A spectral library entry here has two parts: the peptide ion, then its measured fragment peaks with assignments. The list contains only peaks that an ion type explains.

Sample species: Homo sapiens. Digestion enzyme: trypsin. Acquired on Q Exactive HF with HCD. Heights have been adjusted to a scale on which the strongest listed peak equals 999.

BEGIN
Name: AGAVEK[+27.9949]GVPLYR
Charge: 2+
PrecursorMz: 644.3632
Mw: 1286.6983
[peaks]
1) pic 101.072 intensité 71 = a2
2) pic 129.068 intensité 88 = b2
3) pic 136.077 intensité 136 = immonium Y
4) pic 175.120 intensité 177 = y1
5) pic 200.104 intensité 314 = b3
6) pic 548.322 intensité 469 = y4
7) pic 704.410 intensité 386 = y6
8) pic 860.500 intensité 263 = y7
9) pic 971.544 intensité 142 = y8-H2O
10) pic 989.559 intensité 999 = y8
11) pic 1088.629 intensité 253 = y9
END
Estimated confidence: fairly confident